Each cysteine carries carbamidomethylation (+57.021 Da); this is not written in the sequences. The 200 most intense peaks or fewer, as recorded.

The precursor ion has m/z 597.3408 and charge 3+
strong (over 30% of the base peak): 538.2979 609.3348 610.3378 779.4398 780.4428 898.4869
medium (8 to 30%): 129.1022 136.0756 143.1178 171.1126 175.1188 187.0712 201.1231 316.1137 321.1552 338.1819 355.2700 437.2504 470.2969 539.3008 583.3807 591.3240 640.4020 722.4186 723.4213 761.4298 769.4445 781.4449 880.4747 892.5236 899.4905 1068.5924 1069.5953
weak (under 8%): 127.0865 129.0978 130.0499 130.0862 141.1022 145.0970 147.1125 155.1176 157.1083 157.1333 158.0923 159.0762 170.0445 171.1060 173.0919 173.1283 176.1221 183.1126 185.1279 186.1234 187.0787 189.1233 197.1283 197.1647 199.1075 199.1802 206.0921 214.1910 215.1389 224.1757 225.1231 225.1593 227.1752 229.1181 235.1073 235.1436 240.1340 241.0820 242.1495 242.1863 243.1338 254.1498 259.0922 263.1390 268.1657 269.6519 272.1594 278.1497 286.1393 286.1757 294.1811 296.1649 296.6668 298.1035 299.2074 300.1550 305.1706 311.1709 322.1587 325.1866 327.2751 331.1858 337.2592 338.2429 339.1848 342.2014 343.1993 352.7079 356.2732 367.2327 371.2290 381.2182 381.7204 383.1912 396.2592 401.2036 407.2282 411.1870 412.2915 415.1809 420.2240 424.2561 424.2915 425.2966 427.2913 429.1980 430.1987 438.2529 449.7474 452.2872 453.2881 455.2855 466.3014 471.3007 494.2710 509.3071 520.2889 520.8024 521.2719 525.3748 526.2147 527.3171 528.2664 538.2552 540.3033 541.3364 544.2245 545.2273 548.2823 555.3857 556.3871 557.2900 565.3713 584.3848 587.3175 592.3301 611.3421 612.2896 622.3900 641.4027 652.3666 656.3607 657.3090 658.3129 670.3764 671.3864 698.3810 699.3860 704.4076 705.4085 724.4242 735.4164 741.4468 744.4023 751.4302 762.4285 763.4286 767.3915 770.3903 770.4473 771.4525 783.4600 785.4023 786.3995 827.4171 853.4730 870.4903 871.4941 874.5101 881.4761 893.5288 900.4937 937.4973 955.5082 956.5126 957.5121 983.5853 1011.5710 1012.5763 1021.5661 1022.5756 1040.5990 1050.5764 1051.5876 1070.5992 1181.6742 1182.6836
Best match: KLIDIGEEIGLATVYR
P(correct): 99%
Chemical formula: C81H136N20O25; Monoisotopic mass: 1788.9985 Da; Precursor mass error: +1.1 ppm; Matched intensity: 88%; Bonds covered: 14 of 15; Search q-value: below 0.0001; Species: Aliivibrio salmonicida; Observed mass: 1789.001 Da; Order taken from the database: K1-L2
Peak assignments:
| m/z | ion |
|---|---|
| 175.1188 | y1 |
| 338.1819 | y2 |
| 437.2504 | y3 |
| 538.2979 | y4 |
| 269.6519 | y4++ |
| 609.3348 | y5 |
| 305.1706 | y5++ |
| 722.4186 | y6 |
| 779.4398 | y7 |
| 892.5236 | y8 |
| 1021.5661 | y9 |
| 242.1863 | b2 |
| 355.2700 | b3 |
| 470.2969 | b4 |
| 583.3807 | b5 |
| 640.4020 | b6 |
| 769.4445 | b7 |
| 898.4869 | b8 |
| 449.7474 | b8++ |
| 1011.5710 | b9 |
| 1068.5924 | b10 |
| 1181.6742 | b11 |
| 157.1083 | y1-H2O |
| 158.0923 | y1-NH3 |
| 321.1552 | y2-NH3 |
| 420.2240 | y3-NH3 |
| 520.2889 | y4-H2O |
| 521.2719 | y4-NH3 |
| 591.3240 | y5-H2O |
| 296.1649 | y5-H2O++ |
| 704.4076 | y6-H2O |
| 352.7079 | y6-H2O++ |
| 761.4298 | y7-H2O |
| 381.2182 | y7-H2O++ |
| 874.5101 | y8-H2O |
| 224.1757 | b2-H2O |
| 225.1593 | b2-NH3 |
| 337.2592 | b3-H2O |
| 338.2429 | b3-NH3 |
| 452.2872 | b4-H2O |
| 565.3713 | b5-H2O |
| 622.3900 | b6-H2O |
| 751.4302 | b7-H2O |
| 880.4747 | b8-H2O |
| 1050.5764 | b10-H2O |
| 214.1910 | a2 |
| 327.2751 | a3 |
| 555.3857 | a5 |
| 741.4468 | a7 |
| 870.4903 | a8 |
| 1040.5990 | a10 |
| 143.1178 | int(IG-CO) |
| 145.0970 | int(AT-CO) |
| 157.1333 | int(LA-CO) |
| 159.0762 | int(GE-CO) |
| 171.1126 | int(IG) |
| 173.0919 | int(AT) |
| 173.1283 | int(TV-CO) |
| 183.1126 | int(TV-H2O) |
| 185.1279 | int(LA) |
| 187.0712 | int(GE) |
| 199.1802 | int(LI-CO) |
| 201.1231 | int(TV) |
| 215.1389 | int(EI-CO) |
| 225.1231 | int(EI-H2O) |
| 227.1752 | int(LI) |
| 229.1181 | int(ID) |
| 235.1436 | int(VY-CO) |
| 241.0820 | int(EE-H2O) |
| 242.1495 | int(GLA) |
| 243.1338 | int(EI) |
| 254.1498 | int(ATV-H2O) |
| 259.0922 | int(EE) |
| 263.1390 | int(VY) |
| 268.1657 | int(LAT-H2O) |
| 272.1594 | int(ATV) |
| 286.1393 | int(DIG) |
| 286.1757 | int(LAT) |
| 298.1035 | int(GEE-H2O) |
| 300.1550 | int(IGE) |
| 316.1137 | int(GEE) |
| 342.2014 | int(LID) |
| 343.1993 | int(GLAT) |
| 415.1809 | int(DIGE) |
| 429.1980 | int(IGEE) |
| 455.2855 | int(LIDI) |
| 136.0756 | Imm-Y |
| 176.1221 | y1 13C |
| 296.6668 | y5-H2O++ 13C |
| 322.1587 | y2-NH3 13C |
| 339.1848 | y2 13C |
| 356.2732 | b3 13C |
| 381.7204 | y7-H2O++ 13C |
| 430.1987 | int(IGEE) 13C |
| 438.2529 | y3 13C |
| 453.2881 | b4-H2O 13C |
| 471.3007 | b4 13C |
| 539.3008 | y4 13C |
| 540.3033 | y4 13C2 |
| 556.3871 | a5 13C |
| 584.3848 | b5 13C |
| 592.3301 | y5-H2O 13C |
| 610.3378 | y5 13C |
| 611.3421 | y5 13C2 |
| 641.4027 | b6 13C |
| 705.4085 | y6-H2O 13C |
| 723.4213 | y6 13C |
| 724.4242 | y6 13C2 |
| 762.4285 | y7-H2O 13C |
| 763.4286 | y7-H2O 13C2 |
| 770.4473 | b7 13C |
| 771.4525 | b7 13C2 |
| 780.4428 | y7 13C |
| 781.4449 | y7 13C2 |
| 871.4941 | a8 13C |
| 881.4761 | b8-H2O 13C |
| 893.5288 | y8 13C |
| 899.4905 | b8 13C |
| 900.4937 | b8 13C2 |
| 1012.5763 | b9 13C |
| 1022.5756 | y9 13C |
| 1051.5876 | b10-H2O 13C |
| 1069.5953 | b10 13C |
| 1070.5992 | b10 13C2 |
| 1182.6836 | b11 13C |

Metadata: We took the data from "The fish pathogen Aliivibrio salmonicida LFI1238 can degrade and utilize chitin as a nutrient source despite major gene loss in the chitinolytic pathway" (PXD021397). Source organism: Aliivibrio salmonicida LFI1238. The sample was digested using trypsin. Instrument and fragmentation method: Q Exactive, HCD.